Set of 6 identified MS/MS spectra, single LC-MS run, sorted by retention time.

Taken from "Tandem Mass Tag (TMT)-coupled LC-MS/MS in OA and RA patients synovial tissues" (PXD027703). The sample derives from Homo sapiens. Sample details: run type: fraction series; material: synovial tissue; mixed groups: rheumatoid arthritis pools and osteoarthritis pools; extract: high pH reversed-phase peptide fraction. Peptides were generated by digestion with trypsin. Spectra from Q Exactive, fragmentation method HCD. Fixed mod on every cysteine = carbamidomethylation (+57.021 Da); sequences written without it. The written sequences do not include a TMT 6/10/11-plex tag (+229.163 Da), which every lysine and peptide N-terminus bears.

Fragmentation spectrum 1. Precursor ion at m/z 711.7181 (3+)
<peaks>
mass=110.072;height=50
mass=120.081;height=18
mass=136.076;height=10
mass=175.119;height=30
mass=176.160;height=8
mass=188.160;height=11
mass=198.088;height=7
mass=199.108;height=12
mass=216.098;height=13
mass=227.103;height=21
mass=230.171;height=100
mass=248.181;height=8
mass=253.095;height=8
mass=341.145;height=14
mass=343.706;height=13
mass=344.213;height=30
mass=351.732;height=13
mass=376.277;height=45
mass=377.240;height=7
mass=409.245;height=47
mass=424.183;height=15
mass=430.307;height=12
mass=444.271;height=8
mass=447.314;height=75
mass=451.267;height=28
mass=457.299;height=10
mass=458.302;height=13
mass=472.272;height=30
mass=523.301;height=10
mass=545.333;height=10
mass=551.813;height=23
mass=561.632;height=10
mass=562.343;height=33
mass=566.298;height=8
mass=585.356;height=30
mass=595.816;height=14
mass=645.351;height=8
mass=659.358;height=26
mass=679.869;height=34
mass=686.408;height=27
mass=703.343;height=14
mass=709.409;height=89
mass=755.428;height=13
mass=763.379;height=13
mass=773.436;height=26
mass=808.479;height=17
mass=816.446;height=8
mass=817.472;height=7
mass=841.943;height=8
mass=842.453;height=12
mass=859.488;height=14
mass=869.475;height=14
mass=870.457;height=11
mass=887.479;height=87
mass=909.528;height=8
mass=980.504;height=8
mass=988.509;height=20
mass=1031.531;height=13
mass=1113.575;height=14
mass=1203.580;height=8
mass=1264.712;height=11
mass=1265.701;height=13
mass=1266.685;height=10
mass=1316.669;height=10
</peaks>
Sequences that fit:
- KDDLGDTNLHDYLR	99%
Molecular formula: C87[13C]8H151N23[15N]2O30
Assignments:
<peaks>
mass=110.072;height=50 = Imm-H
mass=120.081;height=18 = n/a
mass=136.076;height=10 = Imm-Y
mass=175.119;height=30 = y1
mass=176.160;height=8 = n/a
mass=188.160;height=11 = n/a
mass=198.088;height=7 = n/a
mass=199.108;height=12 = n/a
mass=216.098;height=13 = n/a
mass=227.103;height=21 = n/a
mass=230.171;height=100 = intact tag
mass=248.181;height=8 = n/a
mass=253.095;height=8 = n/a
mass=341.145;height=14 = n/a
mass=343.706;height=13 = n/a
mass=344.213;height=30 = n/a
mass=351.732;height=13 = b2²⁺
mass=376.277;height=45 = n/a
mass=377.240;height=7 = n/a
mass=409.245;height=47 = b3²⁺
mass=424.183;height=15 = n/a
mass=430.307;height=12 = n/a
mass=444.271;height=8 = n/a
mass=447.314;height=75 = n/a
mass=451.267;height=28 = y3
mass=457.299;height=10 = n/a
mass=458.302;height=13 = n/a
mass=472.272;height=30 = n/a
mass=523.301;height=10 = n/a
mass=545.333;height=10 = n/a
mass=551.813;height=23 = b6²⁺
mass=561.632;height=10 = n/a
mass=562.343;height=33 = n/a
mass=566.298;height=8 = y4
mass=585.356;height=30 = n/a
mass=595.816;height=14 = n/a
mass=645.351;height=8 = n/a
mass=659.358;height=26 = b8²⁺
mass=679.869;height=34 = n/a
mass=686.408;height=27 = n/a
mass=703.343;height=14 = n/a
mass=709.409;height=89 = n/a
mass=755.428;height=13 = n/a
mass=763.379;height=13 = n/a
mass=773.436;height=26 = n/a
mass=808.479;height=17 = n/a
mass=816.446;height=8 = y6
mass=817.472;height=7 = n/a
mass=841.943;height=8 = b11²⁺
mass=842.453;height=12 = b11²⁺ 13C
mass=859.488;height=14 = n/a
mass=869.475;height=14 = n/a
mass=870.457;height=11 = n/a
mass=887.479;height=87 = n/a
mass=909.528;height=8 = n/a
mass=980.504;height=8 = n/a
mass=988.509;height=20 = n/a
mass=1031.531;height=13 = y8
mass=1113.575;height=14 = n/a
mass=1203.580;height=8 = y10
mass=1264.712;height=11 = n/a
mass=1265.701;height=13 = n/a
mass=1266.685;height=10 = n/a
mass=1316.669;height=10 = y11
</peaks>

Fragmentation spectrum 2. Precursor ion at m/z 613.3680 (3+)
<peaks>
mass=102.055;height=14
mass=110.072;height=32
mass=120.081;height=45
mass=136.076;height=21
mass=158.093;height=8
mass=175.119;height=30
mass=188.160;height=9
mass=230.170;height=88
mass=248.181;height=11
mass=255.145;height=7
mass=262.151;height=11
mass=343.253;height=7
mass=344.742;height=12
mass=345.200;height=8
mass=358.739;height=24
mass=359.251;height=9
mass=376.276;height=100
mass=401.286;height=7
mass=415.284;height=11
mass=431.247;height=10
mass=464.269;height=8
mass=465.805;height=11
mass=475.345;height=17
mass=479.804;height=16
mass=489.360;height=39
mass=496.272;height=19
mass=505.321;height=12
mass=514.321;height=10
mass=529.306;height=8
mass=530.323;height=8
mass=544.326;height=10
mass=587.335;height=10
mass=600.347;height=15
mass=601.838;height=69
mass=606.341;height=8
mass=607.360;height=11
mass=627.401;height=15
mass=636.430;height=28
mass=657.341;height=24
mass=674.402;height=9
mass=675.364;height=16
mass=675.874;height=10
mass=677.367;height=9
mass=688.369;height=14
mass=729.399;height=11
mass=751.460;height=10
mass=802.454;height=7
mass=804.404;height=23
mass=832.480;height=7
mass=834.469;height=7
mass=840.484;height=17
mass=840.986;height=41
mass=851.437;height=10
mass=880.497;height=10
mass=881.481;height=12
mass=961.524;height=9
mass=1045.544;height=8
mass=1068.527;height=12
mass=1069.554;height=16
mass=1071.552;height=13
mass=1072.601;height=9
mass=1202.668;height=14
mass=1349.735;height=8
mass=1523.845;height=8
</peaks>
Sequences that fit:
- KELEEDFIK	99%
Molecular formula: C76[13C]12H143N14[15N]3O24
Assignments:
<peaks>
mass=102.055;height=14 = Imm-E
mass=110.072;height=32 = n/a
mass=120.081;height=45 = Imm-F
mass=136.076;height=21 = n/a
mass=158.093;height=8 = n/a
mass=175.119;height=30 = n/a
mass=188.160;height=9 = n/a
mass=230.170;height=88 = intact tag
mass=248.181;height=11 = n/a
mass=255.145;height=7 = n/a
mass=262.151;height=11 = n/a
mass=343.253;height=7 = n/a
mass=344.742;height=12 = n/a
mass=345.200;height=8 = n/a
mass=358.739;height=24 = b2²⁺
mass=359.251;height=9 = y1-NH3
mass=376.276;height=100 = y1
mass=401.286;height=7 = n/a
mass=415.284;height=11 = b3²⁺
mass=431.247;height=10 = n/a
mass=464.269;height=8 = n/a
mass=465.805;height=11 = n/a
mass=475.345;height=17 = n/a
mass=479.804;height=16 = b4²⁺
mass=489.360;height=39 = y2
mass=496.272;height=19 = y6-H2O²⁺
mass=505.321;height=12 = n/a
mass=514.321;height=10 = n/a
mass=529.306;height=8 = n/a
mass=530.323;height=8 = n/a
mass=544.326;height=10 = b5²⁺
mass=587.335;height=10 = n/a
mass=600.347;height=15 = n/a
mass=601.838;height=69 = b6²⁺
mass=606.341;height=8 = n/a
mass=607.360;height=11 = prec-H2O³⁺
mass=627.401;height=15 = n/a
mass=636.430;height=28 = y3
mass=657.341;height=24 = n/a
mass=674.402;height=9 = n/a
mass=675.364;height=16 = n/a
mass=675.874;height=10 = n/a
mass=677.367;height=9 = n/a
mass=688.369;height=14 = n/a
mass=729.399;height=11 = n/a
mass=751.460;height=10 = y4
mass=802.454;height=7 = n/a
mass=804.404;height=23 = n/a
mass=832.480;height=7 = n/a
mass=834.469;height=7 = n/a
mass=840.484;height=17 = n/a
mass=840.986;height=41 = n/a
mass=851.437;height=10 = n/a
mass=880.497;height=10 = y5
mass=881.481;height=12 = n/a
mass=961.524;height=9 = n/a
mass=1045.544;height=8 = n/a
mass=1068.527;height=12 = n/a
mass=1069.554;height=16 = n/a
mass=1071.552;height=13 = n/a
mass=1072.601;height=9 = n/a
mass=1202.668;height=14 = b6
mass=1349.735;height=8 = b7
mass=1523.845;height=8 = n/a
</peaks>

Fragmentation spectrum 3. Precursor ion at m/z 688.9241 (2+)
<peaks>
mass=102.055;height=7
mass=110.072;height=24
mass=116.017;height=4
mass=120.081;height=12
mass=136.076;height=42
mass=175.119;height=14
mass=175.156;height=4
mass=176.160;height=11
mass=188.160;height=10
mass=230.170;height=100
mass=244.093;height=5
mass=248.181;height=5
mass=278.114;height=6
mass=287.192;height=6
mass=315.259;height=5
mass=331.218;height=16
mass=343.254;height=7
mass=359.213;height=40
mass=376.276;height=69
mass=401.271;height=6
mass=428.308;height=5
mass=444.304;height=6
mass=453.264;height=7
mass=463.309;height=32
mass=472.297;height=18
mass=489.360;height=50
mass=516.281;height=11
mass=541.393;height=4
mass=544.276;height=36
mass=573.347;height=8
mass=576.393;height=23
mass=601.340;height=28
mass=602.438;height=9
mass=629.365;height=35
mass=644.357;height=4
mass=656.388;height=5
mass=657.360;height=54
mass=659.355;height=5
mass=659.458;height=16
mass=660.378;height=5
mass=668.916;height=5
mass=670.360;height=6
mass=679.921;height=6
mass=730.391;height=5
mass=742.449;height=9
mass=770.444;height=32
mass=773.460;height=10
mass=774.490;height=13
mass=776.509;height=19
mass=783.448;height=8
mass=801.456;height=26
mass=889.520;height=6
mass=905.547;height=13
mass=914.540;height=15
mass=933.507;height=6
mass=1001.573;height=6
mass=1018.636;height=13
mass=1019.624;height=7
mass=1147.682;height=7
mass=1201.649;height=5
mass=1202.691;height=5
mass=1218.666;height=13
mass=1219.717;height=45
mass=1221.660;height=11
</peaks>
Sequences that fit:
- ELESIISK	99%
Molecular formula: C56[13C]8H111N11[15N]2O19
Assignments:
<peaks>
mass=102.055;height=7 = Imm-E
mass=110.072;height=24 = n/a
mass=116.017;height=4 = n/a
mass=120.081;height=12 = n/a
mass=136.076;height=42 = n/a
mass=175.119;height=14 = n/a
mass=175.156;height=4 = n/a
mass=176.160;height=11 = n/a
mass=188.160;height=10 = n/a
mass=230.170;height=100 = intact tag
mass=244.093;height=5 = n/a
mass=248.181;height=5 = n/a
mass=278.114;height=6 = n/a
mass=287.192;height=6 = n/a
mass=315.259;height=5 = n/a
mass=331.218;height=16 = a1
mass=343.254;height=7 = n/a
mass=359.213;height=40 = b1
mass=376.276;height=69 = y1
mass=401.271;height=6 = n/a
mass=428.308;height=5 = n/a
mass=444.304;height=6 = a2
mass=453.264;height=7 = n/a
mass=463.309;height=32 = y2
mass=472.297;height=18 = b2
mass=489.360;height=50 = n/a
mass=516.281;height=11 = n/a
mass=541.393;height=4 = n/a
mass=544.276;height=36 = n/a
mass=573.347;height=8 = a3
mass=576.393;height=23 = y3
mass=601.340;height=28 = b3
mass=602.438;height=9 = n/a
mass=629.365;height=35 = n/a
mass=644.357;height=4 = n/a
mass=656.388;height=5 = n/a
mass=657.360;height=54 = n/a
mass=659.355;height=5 = n/a
mass=659.458;height=16 = n/a
mass=660.378;height=5 = n/a
mass=668.916;height=5 = n/a
mass=670.360;height=6 = b4-H2O
mass=679.921;height=6 = prec-H2O²⁺
mass=730.391;height=5 = n/a
mass=742.449;height=9 = n/a
mass=770.444;height=32 = n/a
mass=773.460;height=10 = a5
mass=774.490;height=13 = n/a
mass=776.509;height=19 = y5
mass=783.448;height=8 = b5-H2O
mass=801.456;height=26 = b5
mass=889.520;height=6 = n/a
mass=905.547;height=13 = y6
mass=914.540;height=15 = b6
mass=933.507;height=6 = n/a
mass=1001.573;height=6 = b7
mass=1018.636;height=13 = y7
mass=1019.624;height=7 = n/a
mass=1147.682;height=7 = n/a
mass=1201.649;height=5 = n/a
mass=1202.691;height=5 = n/a
mass=1218.666;height=13 = n/a
mass=1219.717;height=45 = n/a
mass=1221.660;height=11 = n/a
</peaks>

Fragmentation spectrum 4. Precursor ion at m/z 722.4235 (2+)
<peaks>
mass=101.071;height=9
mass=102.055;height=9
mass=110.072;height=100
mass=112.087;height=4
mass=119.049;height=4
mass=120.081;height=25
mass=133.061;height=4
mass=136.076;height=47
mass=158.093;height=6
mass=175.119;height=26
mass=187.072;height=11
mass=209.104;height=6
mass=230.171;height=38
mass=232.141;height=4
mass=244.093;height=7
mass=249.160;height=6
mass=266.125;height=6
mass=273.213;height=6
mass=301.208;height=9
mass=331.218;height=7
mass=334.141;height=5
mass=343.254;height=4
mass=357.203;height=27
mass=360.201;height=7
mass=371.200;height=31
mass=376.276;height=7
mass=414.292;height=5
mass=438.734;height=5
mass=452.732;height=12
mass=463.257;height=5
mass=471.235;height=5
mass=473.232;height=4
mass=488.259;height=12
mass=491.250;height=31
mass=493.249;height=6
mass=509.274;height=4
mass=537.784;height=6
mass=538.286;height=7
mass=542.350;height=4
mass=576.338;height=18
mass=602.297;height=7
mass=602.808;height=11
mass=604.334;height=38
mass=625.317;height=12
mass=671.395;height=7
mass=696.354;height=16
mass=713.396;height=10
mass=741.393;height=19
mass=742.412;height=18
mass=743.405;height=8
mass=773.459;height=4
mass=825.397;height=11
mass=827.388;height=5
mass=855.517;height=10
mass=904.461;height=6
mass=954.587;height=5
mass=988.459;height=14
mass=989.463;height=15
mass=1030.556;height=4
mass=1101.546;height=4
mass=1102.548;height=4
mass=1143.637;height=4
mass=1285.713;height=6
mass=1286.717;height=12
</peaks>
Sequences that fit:
- ALQEALVLSDR	90%
Molecular formula: C60[13C]4H111N16[15N]O20
Assignments:
<peaks>
mass=101.071;height=9 = Imm-Q
mass=102.055;height=9 = Imm-E
mass=110.072;height=100 = n/a
mass=112.087;height=4 = Imm-R-NH3
mass=119.049;height=4 = n/a
mass=120.081;height=25 = n/a
mass=133.061;height=4 = n/a
mass=136.076;height=47 = n/a
mass=158.093;height=6 = y1-NH3
mass=175.119;height=26 = y1
mass=187.072;height=11 = n/a
mass=209.104;height=6 = n/a
mass=230.171;height=38 = intact tag
mass=232.141;height=4 = n/a
mass=244.093;height=7 = n/a
mass=249.160;height=6 = n/a
mass=266.125;height=6 = n/a
mass=273.213;height=6 = a1
mass=301.208;height=9 = b1
mass=331.218;height=7 = n/a
mass=334.141;height=5 = n/a
mass=343.254;height=4 = n/a
mass=357.203;height=27 = n/a
mass=360.201;height=7 = n/a
mass=371.200;height=31 = n/a
mass=376.276;height=7 = n/a
mass=414.292;height=5 = b2
mass=438.734;height=5 = n/a
mass=452.732;height=12 = n/a
mass=463.257;height=5 = n/a
mass=471.235;height=5 = n/a
mass=473.232;height=4 = y4-NH3
mass=488.259;height=12 = n/a
mass=491.250;height=31 = n/a
mass=493.249;height=6 = n/a
mass=509.274;height=4 = n/a
mass=537.784;height=6 = n/a
mass=538.286;height=7 = n/a
mass=542.350;height=4 = b3
mass=576.338;height=18 = n/a
mass=602.297;height=7 = n/a
mass=602.808;height=11 = n/a
mass=604.334;height=38 = n/a
mass=625.317;height=12 = n/a
mass=671.395;height=7 = b4
mass=696.354;height=16 = n/a
mass=713.396;height=10 = n/a
mass=741.393;height=19 = n/a
mass=742.412;height=18 = n/a
mass=743.405;height=8 = n/a
mass=773.459;height=4 = y7
mass=825.397;height=11 = n/a
mass=827.388;height=5 = n/a
mass=855.517;height=10 = b6
mass=904.461;height=6 = n/a
mass=954.587;height=5 = b7
mass=988.459;height=14 = n/a
mass=989.463;height=15 = n/a
mass=1030.556;height=4 = y9
mass=1101.546;height=4 = n/a
mass=1102.548;height=4 = n/a
mass=1143.637;height=4 = y10
mass=1285.713;height=6 = n/a
mass=1286.717;height=12 = n/a
</peaks>

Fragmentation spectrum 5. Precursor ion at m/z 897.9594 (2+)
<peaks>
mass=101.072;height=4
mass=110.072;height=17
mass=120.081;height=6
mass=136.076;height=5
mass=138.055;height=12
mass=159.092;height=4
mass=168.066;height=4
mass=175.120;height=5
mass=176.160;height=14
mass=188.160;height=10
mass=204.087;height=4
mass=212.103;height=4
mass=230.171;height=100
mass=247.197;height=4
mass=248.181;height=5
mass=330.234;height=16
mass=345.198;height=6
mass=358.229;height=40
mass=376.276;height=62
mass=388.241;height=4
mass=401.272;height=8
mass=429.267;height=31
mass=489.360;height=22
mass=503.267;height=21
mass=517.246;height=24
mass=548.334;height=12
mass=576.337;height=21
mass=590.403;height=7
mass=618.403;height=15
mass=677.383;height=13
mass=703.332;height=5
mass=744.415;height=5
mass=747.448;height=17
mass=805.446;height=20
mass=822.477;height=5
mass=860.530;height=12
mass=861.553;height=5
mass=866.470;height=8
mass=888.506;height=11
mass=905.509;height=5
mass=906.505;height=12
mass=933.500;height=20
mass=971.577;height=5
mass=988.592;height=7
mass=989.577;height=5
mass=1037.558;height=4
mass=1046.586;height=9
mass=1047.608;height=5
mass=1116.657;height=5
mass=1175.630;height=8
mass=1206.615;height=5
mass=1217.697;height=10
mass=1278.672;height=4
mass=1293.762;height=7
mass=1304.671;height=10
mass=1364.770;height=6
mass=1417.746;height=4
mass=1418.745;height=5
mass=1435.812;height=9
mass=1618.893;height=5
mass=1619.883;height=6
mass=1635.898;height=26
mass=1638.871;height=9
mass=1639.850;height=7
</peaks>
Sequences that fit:
- DGDWWTGTVGDK	99%
Molecular formula: C75[13C]8H121N17[15N]2O25
Assignments:
<peaks>
mass=101.072;height=4 = n/a
mass=110.072;height=17 = n/a
mass=120.081;height=6 = n/a
mass=136.076;height=5 = n/a
mass=138.055;height=12 = n/a
mass=159.092;height=4 = Imm-W
mass=168.066;height=4 = n/a
mass=175.120;height=5 = n/a
mass=176.160;height=14 = n/a
mass=188.160;height=10 = n/a
mass=204.087;height=4 = n/a
mass=212.103;height=4 = n/a
mass=230.171;height=100 = intact tag
mass=247.197;height=4 = n/a
mass=248.181;height=5 = n/a
mass=330.234;height=16 = n/a
mass=345.198;height=6 = b1
mass=358.229;height=40 = n/a
mass=376.276;height=62 = y1
mass=388.241;height=4 = n/a
mass=401.272;height=8 = n/a
mass=429.267;height=31 = n/a
mass=489.360;height=22 = n/a
mass=503.267;height=21 = n/a
mass=517.246;height=24 = b3
mass=548.334;height=12 = y3
mass=576.337;height=21 = n/a
mass=590.403;height=7 = n/a
mass=618.403;height=15 = n/a
mass=677.383;height=13 = n/a
mass=703.332;height=5 = b4
mass=744.415;height=5 = n/a
mass=747.448;height=17 = n/a
mass=805.446;height=20 = y6
mass=822.477;height=5 = n/a
mass=860.530;height=12 = n/a
mass=861.553;height=5 = n/a
mass=866.470;height=8 = n/a
mass=888.506;height=11 = y7-H2O
mass=905.509;height=5 = n/a
mass=906.505;height=12 = y7
mass=933.500;height=20 = n/a
mass=971.577;height=5 = n/a
mass=988.592;height=7 = n/a
mass=989.577;height=5 = n/a
mass=1037.558;height=4 = n/a
mass=1046.586;height=9 = n/a
mass=1047.608;height=5 = n/a
mass=1116.657;height=5 = n/a
mass=1175.630;height=8 = n/a
mass=1206.615;height=5 = n/a
mass=1217.697;height=10 = n/a
mass=1278.672;height=4 = y9
mass=1293.762;height=7 = n/a
mass=1304.671;height=10 = n/a
mass=1364.770;height=6 = n/a
mass=1417.746;height=4 = n/a
mass=1418.745;height=5 = n/a
mass=1435.812;height=9 = n/a
mass=1618.893;height=5 = n/a
mass=1619.883;height=6 = n/a
mass=1635.898;height=26 = n/a
mass=1638.871;height=9 = n/a
mass=1639.850;height=7 = n/a
</peaks>
Looks chimeric with: QAFTQQIEELK (2+), giving b2 = 429.267 | y2 = 489.360 | b3 = 576.337 | y3 = 618.403 | b4 = 677.383 | y4 = 747.448 | y5 = 860.530 | b6 = 933.500 | y6 = 988.592 | b7 = 1046.586 | b8 = 1175.630 | y8 = 1217.697 | b9 = 1304.671 | y9 = 1364.770 | y10 = 1435.812

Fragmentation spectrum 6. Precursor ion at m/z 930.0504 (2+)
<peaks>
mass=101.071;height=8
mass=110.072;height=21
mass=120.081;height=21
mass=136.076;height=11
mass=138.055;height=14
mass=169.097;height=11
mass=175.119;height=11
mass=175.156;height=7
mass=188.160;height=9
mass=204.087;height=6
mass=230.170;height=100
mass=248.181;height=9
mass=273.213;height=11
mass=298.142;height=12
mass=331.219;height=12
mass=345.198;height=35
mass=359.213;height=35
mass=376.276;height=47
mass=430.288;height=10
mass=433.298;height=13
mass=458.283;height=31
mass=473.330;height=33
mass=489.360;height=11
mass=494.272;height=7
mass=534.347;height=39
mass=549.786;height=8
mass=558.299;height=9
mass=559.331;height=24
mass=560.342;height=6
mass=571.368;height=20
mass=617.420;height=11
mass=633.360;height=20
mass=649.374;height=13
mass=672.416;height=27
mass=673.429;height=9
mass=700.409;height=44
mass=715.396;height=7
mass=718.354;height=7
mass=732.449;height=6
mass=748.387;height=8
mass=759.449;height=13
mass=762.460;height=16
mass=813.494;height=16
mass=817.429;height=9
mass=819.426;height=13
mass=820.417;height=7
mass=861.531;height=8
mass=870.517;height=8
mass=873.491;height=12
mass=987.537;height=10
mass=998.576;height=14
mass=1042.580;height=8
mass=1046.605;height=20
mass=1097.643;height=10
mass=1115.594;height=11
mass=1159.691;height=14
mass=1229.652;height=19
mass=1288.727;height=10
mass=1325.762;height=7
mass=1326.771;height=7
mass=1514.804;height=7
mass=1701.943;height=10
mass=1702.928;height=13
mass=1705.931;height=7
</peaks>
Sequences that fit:
- EVLELGQVLDTGK	99%
Molecular formula: C77[13C]8H145N17[15N]2O26
Assignments:
<peaks>
mass=101.071;height=8 = Imm-Q
mass=110.072;height=21 = n/a
mass=120.081;height=21 = n/a
mass=136.076;height=11 = n/a
mass=138.055;height=14 = n/a
mass=169.097;height=11 = n/a
mass=175.119;height=11 = n/a
mass=175.156;height=7 = n/a
mass=188.160;height=9 = n/a
mass=204.087;height=6 = n/a
mass=230.170;height=100 = intact tag
mass=248.181;height=9 = n/a
mass=273.213;height=11 = n/a
mass=298.142;height=12 = n/a
mass=331.219;height=12 = a1
mass=345.198;height=35 = n/a
mass=359.213;height=35 = b1
mass=376.276;height=47 = y1
mass=430.288;height=10 = a2
mass=433.298;height=13 = y2
mass=458.283;height=31 = b2
mass=473.330;height=33 = n/a
mass=489.360;height=11 = n/a
mass=494.272;height=7 = n/a
mass=534.347;height=39 = y3
mass=549.786;height=8 = n/a
mass=558.299;height=9 = n/a
mass=559.331;height=24 = n/a
mass=560.342;height=6 = n/a
mass=571.368;height=20 = b3
mass=617.420;height=11 = n/a
mass=633.360;height=20 = n/a
mass=649.374;height=13 = y4
mass=672.416;height=27 = a4
mass=673.429;height=9 = n/a
mass=700.409;height=44 = b4
mass=715.396;height=7 = n/a
mass=718.354;height=7 = n/a
mass=732.449;height=6 = n/a
mass=748.387;height=8 = n/a
mass=759.449;height=13 = n/a
mass=762.460;height=16 = y5
mass=813.494;height=16 = b5
mass=817.429;height=9 = n/a
mass=819.426;height=13 = n/a
mass=820.417;height=7 = n/a
mass=861.531;height=8 = y6
mass=870.517;height=8 = b6
mass=873.491;height=12 = n/a
mass=987.537;height=10 = n/a
mass=998.576;height=14 = b7
mass=1042.580;height=8 = n/a
mass=1046.605;height=20 = y8
mass=1097.643;height=10 = b8
mass=1115.594;height=11 = n/a
mass=1159.691;height=14 = y9
mass=1229.652;height=19 = n/a
mass=1288.727;height=10 = y10
mass=1325.762;height=7 = b10
mass=1326.771;height=7 = b10 13C
mass=1514.804;height=7 = n/a
mass=1701.943;height=10 = n/a
mass=1702.928;height=13 = n/a
mass=1705.931;height=7 = n/a
</peaks>
Looks chimeric with: DPEFVFYDQLK (2+), giving y2 = 489.360 | y3 = 617.420 | y4 = 732.449 | b5 = 817.429 | y6 = 1042.580 | y10 = 1514.804